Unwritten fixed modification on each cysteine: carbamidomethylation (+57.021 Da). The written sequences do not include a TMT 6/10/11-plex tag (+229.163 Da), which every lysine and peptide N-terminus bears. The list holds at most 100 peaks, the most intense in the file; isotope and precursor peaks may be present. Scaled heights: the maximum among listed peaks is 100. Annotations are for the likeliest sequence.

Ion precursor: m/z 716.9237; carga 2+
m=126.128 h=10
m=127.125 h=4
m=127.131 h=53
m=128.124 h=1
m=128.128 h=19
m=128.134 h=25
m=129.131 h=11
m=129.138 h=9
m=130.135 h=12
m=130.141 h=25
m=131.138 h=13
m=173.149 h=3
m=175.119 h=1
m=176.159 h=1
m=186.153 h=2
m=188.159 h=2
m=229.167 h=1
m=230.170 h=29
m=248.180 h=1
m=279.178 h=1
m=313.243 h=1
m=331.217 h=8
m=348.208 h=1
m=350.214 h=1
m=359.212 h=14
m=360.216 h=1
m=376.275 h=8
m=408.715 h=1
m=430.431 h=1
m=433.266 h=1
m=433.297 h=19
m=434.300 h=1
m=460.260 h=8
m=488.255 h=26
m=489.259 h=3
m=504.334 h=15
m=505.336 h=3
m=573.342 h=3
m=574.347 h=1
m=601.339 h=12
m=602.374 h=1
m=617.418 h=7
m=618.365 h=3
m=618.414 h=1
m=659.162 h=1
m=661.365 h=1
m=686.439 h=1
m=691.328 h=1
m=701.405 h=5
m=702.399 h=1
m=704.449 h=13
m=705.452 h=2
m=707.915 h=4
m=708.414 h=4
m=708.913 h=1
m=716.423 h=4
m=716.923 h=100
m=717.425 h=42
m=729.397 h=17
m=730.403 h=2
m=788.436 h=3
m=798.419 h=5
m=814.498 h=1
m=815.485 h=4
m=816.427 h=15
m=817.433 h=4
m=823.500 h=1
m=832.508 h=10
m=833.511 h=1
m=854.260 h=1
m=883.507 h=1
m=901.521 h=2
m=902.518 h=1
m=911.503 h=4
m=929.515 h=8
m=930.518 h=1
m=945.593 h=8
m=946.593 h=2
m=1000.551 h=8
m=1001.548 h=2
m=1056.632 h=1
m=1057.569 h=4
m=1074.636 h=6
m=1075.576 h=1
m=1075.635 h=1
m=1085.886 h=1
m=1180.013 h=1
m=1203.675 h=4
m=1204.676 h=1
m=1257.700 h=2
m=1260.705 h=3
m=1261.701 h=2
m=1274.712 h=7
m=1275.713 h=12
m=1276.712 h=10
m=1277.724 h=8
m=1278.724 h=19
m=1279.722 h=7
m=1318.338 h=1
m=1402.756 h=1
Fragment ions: [(376.275, "y1 +K"), (433.297, "y2 +G"), (504.334, "y3 +A"), (617.418, "y4 +L"), (704.449, "y5 +S"), (832.508, "y6 +Q"), (945.593, "y7 +L"), (1074.636, "y8 +E"), (359.212, "b1 +E"), (488.255, "b2 +E"), (601.339, "b3 +L"), (729.397, "b4 +Q"), (816.427, "b5 +S"), (929.515, "b6 +L"), (1000.551, "b7 +A"), (1057.569, "b8 +G"), (686.439, "y5-H2O"), (814.498, "y6-H2O"), (815.485, "y6-NH3"), (1056.632, "y8-H2O"), (798.419, "b5-H2O"), (911.503, "b6-H2O"), (331.217, "a1"), (460.260, "a2"), (573.342, "a3"), (701.405, "a4"), (788.436, "a5"), (901.521, "a6"), (707.915, "parent-H2O^2"), (716.923, "parent^2"), (230.170, "cleaved tag"), (126.128, "reporter"), (127.125, "reporter"), (127.131, "reporter"), (128.124, "reporter"), (128.128, "reporter"), (128.134, "reporter"), (129.131, "reporter"), (129.138, "reporter"), (130.135, "reporter"), (130.141, "reporter"), (131.138, "reporter"), (360.216, "b1+i"), (434.300, "y2+i"), (489.259, "b2+i"), (505.336, "y3+i"), (574.347, "a3+i"), (705.452, "y5+i"), (708.414, "parent-H2O^2+i"), (708.913, "parent-H2O^2+2i"), (717.425, "parent^2+i"), (730.403, "b4+i"), (817.433, "b5+i"), (833.511, "y6+i"), (902.518, "a6+i"), (930.518, "b6+i"), (946.593, "y7+i"), (1001.548, "b7+i"), (1075.635, "y8+i")]
Best match: EELQSLAGK (0.99)
Chemical formula: C57[13C]8H111N13[15N]2O20 | Calculated monoisotopic mass: 1431.8339 Da | Precursor mass error: -0.7 ppm | Matched intensity: 85% | Bond coverage: 8 of 8 | Source protein: Keratin, type II cytoskeletal 8 (KRT8, P05787) | Specificity: one end was not made by the enzyme | Stretches of unproven order: none

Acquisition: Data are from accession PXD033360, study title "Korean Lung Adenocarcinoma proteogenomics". The biological material was derived from Homo sapiens. Recorded for this sample: material: lung tissue; clinical group: never-smoker lung adenocarcinoma without EGFR or ALK alteration; extract: tryptic peptides, high-pH reversed-phase fraction, global proteome; fraction: 10. Digestion of the proteins employed trypsin. Spectra were acquired by HCD fragmentation; the instrument was Q Exactive.